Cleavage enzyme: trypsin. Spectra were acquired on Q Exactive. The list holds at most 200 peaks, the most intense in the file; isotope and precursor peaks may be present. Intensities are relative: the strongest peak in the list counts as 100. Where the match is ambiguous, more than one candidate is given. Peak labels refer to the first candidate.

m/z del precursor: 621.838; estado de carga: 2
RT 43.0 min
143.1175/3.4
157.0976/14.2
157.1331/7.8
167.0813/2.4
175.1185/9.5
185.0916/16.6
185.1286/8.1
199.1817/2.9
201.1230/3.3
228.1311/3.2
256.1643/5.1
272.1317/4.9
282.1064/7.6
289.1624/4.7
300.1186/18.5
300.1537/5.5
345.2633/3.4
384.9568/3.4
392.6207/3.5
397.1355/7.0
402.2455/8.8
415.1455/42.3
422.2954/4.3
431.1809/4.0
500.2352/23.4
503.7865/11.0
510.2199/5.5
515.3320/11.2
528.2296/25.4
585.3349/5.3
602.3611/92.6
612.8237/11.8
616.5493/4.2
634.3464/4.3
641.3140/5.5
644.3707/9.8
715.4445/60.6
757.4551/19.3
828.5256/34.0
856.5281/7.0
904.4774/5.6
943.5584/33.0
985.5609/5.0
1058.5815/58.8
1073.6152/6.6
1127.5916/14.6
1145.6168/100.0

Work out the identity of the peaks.
157.0976 = a2 | 167.0813 = b2-H2O | 175.1185 = y1 | 185.0916 = b2 | 201.1230 = internal IS | 272.1317 = y2-NH3 | 282.1064 = b3-H2O | 289.1624 = y2 | 300.1186 = b3 | 397.1355 = b4-H2O | 402.2455 = y3 | 415.1455 = b4 | 500.2352 = a5 | 510.2199 = b5-H2O | 515.3320 = y4 | 528.2296 = b5 | 585.3349 = y5-NH3 | 602.3611 = y5 | 641.3140 = b6 | 715.4445 = y6 | 828.5256 = y7 | 943.5584 = y8 | 1058.5815 = y9 | 1145.6168 = y10

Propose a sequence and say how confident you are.
#1 PSDDLISLLNR, 0.99

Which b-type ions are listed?
b2, b3, b4, b5 and b6.

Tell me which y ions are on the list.
y1, y2, y3, y4, y5, y6, y7, y8, y9 and y10.